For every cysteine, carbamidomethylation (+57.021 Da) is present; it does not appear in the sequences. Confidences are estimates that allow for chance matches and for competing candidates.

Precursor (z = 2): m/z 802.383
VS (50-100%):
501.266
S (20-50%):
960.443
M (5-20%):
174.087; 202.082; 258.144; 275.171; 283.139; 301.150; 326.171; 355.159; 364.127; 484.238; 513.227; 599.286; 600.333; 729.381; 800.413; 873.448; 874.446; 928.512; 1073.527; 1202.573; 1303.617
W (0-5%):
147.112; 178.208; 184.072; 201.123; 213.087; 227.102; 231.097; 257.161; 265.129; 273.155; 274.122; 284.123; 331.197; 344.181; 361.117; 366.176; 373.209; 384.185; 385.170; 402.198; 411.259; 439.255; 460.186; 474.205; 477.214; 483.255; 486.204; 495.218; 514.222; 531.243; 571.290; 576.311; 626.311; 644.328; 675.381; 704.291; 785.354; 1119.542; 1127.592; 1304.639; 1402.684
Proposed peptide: NSVTELCAEVPEQK, probability 99%
Elemental formula: C66H110N18O26S | Calculated monoisotopic mass: 1602.7559 Da | Explained intensity: 81% | Bond coverage: 11 of 13 | Measured neutral mass: 1602.751 Da | Order taken from the database: N1-S2, P11-E12
Peak labels:
  147.112 y1
  275.171 y2
  501.266 y4
  600.333 y5
  729.381 y6
  800.413 y7
  960.443 y8
  1073.527 y9
  1202.573 y10
  1303.617 y11
  1402.684 y12
  202.082 b2
  301.150 b3
  402.198 b4
  531.243 b5
  644.328 b6
  257.161 y2-H2O
  258.144 y2-NH3
  483.255 y4-H2O
  484.238 y4-NH3
  184.072 b2-H2O
  283.139 b3-H2O
  284.123 b3-NH3
  384.185 b4-H2O
  385.170 b4-NH3
  513.227 b5-H2O
  626.311 b6-H2O
  174.087 a2
  273.155 a3
  201.123 int VT
  213.087 int TE-H2O
  227.102 int PE
  231.097 int TE
  274.122 int LC
  326.171 int EVP
  344.181 int TEL
  355.159 int PEQ
  361.117 int CAE
  460.186 int CAEV
  474.205 int ELCA
  514.222 b5-H2O M+1
  1304.639 y11 M+1

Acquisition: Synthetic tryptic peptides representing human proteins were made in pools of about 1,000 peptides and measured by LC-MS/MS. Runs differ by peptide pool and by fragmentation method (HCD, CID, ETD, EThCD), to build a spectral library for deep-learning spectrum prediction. MS/MS on Orbitrap Fusion ETD, fragmentation by HCD. These are synthetic peptides, not a digest.